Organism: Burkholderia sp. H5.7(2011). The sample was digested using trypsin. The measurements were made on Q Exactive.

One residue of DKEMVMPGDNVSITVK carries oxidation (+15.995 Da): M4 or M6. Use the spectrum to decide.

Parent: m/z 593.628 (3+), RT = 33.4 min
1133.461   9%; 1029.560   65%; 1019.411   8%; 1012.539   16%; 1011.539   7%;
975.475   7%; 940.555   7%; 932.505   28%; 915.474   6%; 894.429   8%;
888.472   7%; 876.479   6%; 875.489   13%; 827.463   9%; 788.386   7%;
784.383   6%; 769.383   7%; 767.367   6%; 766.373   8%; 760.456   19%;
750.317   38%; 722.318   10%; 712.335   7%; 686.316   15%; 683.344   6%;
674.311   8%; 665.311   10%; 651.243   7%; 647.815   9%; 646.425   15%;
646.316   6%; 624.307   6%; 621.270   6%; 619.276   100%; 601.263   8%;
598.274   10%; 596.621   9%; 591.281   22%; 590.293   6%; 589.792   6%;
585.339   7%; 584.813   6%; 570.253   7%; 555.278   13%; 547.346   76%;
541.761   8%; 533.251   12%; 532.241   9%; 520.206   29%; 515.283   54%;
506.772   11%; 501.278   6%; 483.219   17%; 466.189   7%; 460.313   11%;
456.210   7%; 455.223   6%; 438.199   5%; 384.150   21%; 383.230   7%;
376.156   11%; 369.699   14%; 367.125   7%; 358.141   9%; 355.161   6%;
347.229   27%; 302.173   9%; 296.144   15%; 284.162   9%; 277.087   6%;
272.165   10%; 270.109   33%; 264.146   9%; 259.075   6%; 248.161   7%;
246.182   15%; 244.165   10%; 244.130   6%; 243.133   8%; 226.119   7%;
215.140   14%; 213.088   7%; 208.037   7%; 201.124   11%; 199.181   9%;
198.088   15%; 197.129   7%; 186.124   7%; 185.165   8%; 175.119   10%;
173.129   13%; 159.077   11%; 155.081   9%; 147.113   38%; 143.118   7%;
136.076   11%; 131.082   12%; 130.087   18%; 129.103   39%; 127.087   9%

M4 carries the modification: DKEM[Oxidation]VMPGDNVSITVK. When tested against b_4 at 520.206 and b_5 at 619.276, the placement at M4 holds and the placement at M6 does not.

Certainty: 0.99
Peak identities: b_5 at 619.276; y_5 at 547.346; y_10 at 1029.560; y_10^2+ at 515.283; y_1-H2O at 129.103; y_1 at 147.113; b_6 at 750.317; int PGD at 270.109; b_4 at 520.206; y_9 at 932.505; y_3 at 347.229; a_5 at 591.281; int PGDN at 384.150; y_7 at 760.456; y_1-NH3 at 130.087; int PGDNV at 483.219; y_10-NH3 at 1012.539; b_6-CH4SO at 686.316; y_2 at 246.182; int IT at 215.140; b_5-CH4SO at 555.278; int SI-CO at 173.129; y_8 at 875.489; y_10-NH3^2+ at 506.772; int SI at 201.124; int EM[Oxidation]V at 376.156; y_4 at 460.313; a_6 at 722.318; int PG at 155.081; int EM[Oxidation]V-H2O at 358.141; int SIT at 302.173; int SIT-H2O at 284.162; b_10 at 1133.461; int PG-CO at 127.087; b_5-H2O at 601.263; b_9 at 1019.411; b_2-H2O at 226.119; y_10-H2O at 1011.539; int IT-H2O at 197.129; b_4-CH4SO at 456.210; int PGDNVS at 570.253; b_3-H2O at 355.161; int EM[Oxidation] at 277.087; y_9-NH3 at 915.474; int EM[Oxidation]-H2O at 259.075; b_2 at 244.130